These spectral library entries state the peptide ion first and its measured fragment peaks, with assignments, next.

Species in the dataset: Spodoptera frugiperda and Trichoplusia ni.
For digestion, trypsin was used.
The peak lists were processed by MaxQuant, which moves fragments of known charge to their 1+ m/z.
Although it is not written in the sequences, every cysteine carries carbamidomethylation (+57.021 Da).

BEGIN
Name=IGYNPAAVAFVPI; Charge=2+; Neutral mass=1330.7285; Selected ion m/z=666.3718
m/z	norm. int.	Ion
229.1547	100	y2
120.0810	14	Imm-F
240.1341	5	internal-PAA
339.2026	5	internal-PAAV
136.0756	5	Imm-Y
175.1193	5
183.1490	4
129.1025	3
410.2407	3	internal-PAAVA
147.1129	3
354.1778	3	internal-NPAA
311.2058	3
857.4539	3	b9
670.3300	3
687.3459	3	b7
221.0921	2	internal-GY
557.3123	2	internal-PAAVAF
786.4111	2	b8
219.1135	2	internal-AF
318.1822	2	internal-VAF
453.2450	2
599.2830	2	b6-NH3
130.0863	2
169.0975	2	internal-PA
171.1130	2	b2
110.0716	2
524.2803	2
744.3727	2
213.0871	2
448.2205	2	b4
342.2135	2
283.1405	2	internal-NPA
278.1141	1	internal-YN
115.0865	1
185.0712	1
186.1238	1
242.1495	1	internal-AAV
141.1021	1	internal-PA-CO
197.1288	1	internal-VP
191.1181	1	internal-AF-CO
END
P(correct): 99%